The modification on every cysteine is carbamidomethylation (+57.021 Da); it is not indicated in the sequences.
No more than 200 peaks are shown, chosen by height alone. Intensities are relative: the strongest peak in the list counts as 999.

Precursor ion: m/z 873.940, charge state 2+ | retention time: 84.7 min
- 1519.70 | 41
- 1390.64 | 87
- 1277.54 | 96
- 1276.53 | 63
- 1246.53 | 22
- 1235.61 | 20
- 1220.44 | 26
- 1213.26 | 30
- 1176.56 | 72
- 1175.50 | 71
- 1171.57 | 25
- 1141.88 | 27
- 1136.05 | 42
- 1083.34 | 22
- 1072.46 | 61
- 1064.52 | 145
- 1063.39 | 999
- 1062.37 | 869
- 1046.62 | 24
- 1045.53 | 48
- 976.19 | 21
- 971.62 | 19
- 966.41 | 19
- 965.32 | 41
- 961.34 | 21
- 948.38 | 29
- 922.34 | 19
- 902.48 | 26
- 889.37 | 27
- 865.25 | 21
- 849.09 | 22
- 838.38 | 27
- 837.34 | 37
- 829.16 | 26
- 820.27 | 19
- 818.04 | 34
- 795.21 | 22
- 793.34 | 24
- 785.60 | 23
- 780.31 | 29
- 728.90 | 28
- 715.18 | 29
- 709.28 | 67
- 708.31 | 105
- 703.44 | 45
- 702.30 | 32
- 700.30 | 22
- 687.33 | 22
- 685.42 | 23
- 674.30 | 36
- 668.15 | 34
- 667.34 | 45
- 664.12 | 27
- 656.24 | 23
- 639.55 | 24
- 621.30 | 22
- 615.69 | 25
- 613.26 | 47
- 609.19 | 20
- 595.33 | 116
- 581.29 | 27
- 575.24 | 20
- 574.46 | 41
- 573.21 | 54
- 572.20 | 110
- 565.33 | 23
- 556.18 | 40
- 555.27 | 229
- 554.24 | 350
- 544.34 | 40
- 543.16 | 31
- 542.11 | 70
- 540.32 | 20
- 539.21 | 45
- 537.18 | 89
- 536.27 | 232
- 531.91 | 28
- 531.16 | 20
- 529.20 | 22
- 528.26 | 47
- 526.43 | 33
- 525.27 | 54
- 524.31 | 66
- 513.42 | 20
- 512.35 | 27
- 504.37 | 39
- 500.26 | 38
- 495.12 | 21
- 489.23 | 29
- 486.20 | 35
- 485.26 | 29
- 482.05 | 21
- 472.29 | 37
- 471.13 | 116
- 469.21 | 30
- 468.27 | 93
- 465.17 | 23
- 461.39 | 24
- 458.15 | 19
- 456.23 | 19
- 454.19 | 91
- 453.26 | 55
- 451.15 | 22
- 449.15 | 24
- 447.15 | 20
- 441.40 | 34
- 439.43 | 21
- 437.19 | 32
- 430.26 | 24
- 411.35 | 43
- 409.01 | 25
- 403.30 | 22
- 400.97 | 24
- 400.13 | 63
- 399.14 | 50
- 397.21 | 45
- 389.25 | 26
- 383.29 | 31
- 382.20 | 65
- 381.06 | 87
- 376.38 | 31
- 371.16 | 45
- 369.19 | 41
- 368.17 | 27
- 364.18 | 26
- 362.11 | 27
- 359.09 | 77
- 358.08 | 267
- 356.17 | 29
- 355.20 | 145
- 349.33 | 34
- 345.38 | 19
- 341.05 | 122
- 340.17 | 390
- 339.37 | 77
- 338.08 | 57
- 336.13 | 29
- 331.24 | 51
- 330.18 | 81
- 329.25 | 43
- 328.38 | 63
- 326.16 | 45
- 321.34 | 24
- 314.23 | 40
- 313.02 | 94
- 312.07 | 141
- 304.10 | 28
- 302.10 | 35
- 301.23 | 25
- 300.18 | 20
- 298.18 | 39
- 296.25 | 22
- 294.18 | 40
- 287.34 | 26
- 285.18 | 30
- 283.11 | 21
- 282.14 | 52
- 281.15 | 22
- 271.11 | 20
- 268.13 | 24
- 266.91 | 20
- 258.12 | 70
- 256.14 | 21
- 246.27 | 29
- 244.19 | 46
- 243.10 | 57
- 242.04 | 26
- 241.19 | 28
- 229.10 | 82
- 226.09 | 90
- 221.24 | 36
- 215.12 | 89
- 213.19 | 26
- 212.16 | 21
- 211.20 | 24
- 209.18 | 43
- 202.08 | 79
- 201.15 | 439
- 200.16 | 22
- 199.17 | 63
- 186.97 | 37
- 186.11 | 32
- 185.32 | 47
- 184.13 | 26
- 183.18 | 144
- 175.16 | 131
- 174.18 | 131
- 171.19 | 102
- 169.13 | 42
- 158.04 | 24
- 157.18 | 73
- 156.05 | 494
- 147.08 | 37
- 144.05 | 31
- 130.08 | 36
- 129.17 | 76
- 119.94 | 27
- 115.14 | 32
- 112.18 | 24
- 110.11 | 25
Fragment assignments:
- y_2+ +ER, 304.10
- y_5+ +AYG, 595.33
- y_6+ +L, 708.31
- y_7+ +E, 837.34
- y_9+ +PQ, 1062.37
- y_10+ +I, 1175.50
- b_1+ +[Acetyl]-W, 229.10
- b_2+ +E, 358.08
- b_3+ +L, 471.13
- b_4+ +T, 572.20
- y_8-NH3+, 948.38
- b_2-H2O+, 340.17
- b_3-NH3+, 454.19
- b_4-H2O+, 554.24
- b_5-H2O+, 667.34
- a_1+, 201.15
- a_2+, 330.18
- b_2+ iso1, 359.09
- b_3+ iso1, 472.29
- b_4+ iso1, 573.21
Top hit: [Acetyl]-WELTIPQELAYGER
Estimated confidence: 0.85
Not ruled out: n/a
Share of listed intensity explained: 27%; Bonds covered: 9 of 13; Neutral mass: 1745.865 Da

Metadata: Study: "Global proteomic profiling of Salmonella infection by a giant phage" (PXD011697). Organism of origin: Salmonella phage SPN3US. The proteins underwent trypsin digestion. Recorded on Orbitrap Fusion Lumos. The fragment scans are low resolution (about ±0.5 m/z).